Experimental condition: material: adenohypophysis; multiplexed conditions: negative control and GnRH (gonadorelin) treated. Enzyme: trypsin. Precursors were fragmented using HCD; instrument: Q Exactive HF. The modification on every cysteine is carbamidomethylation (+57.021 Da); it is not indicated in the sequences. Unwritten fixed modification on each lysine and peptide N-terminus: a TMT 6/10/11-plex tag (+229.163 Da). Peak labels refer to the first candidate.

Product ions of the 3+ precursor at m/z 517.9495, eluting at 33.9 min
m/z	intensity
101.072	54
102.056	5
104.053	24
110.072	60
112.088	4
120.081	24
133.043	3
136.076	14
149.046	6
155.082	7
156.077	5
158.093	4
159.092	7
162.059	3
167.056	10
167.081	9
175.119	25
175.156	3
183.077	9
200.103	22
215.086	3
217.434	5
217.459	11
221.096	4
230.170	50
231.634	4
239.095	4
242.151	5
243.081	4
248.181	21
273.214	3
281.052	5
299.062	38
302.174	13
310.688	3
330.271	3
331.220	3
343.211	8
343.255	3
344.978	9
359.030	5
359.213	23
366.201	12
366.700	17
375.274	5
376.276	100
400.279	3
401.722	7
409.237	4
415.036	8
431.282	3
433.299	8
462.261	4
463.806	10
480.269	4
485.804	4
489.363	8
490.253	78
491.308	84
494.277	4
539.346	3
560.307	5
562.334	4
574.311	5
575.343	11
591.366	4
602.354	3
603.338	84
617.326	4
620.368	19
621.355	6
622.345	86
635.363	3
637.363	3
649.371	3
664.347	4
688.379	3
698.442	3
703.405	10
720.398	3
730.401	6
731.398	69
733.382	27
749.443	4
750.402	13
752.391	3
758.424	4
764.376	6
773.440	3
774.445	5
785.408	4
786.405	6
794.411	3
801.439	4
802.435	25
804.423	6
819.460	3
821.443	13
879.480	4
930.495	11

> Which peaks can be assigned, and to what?
376.276 → y1
491.308 → y2
622.345 → y3
750.402 → y4
821.443 → y5
359.213 → b1
490.253 → b2
603.338 → b3
731.398 → b4
802.435 → b5
930.495 → b6
733.382 → y4-17
366.700 → y4-18^2+
785.408 → b5-17
331.220 → a1
462.261 → a2
575.343 → a3
703.405 → a4
774.445 → a5
200.103 → int(QA)
242.151 → int(LQ)
101.072 → immonium Q
102.056 → immonium E
104.053 → immonium M
230.170 → intact tag

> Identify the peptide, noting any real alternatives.
EMLQAQMDK, 99%

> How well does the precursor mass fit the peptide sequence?
Error +4.1 ppm vs. calculated m/z 517.9474.

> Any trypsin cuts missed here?
No.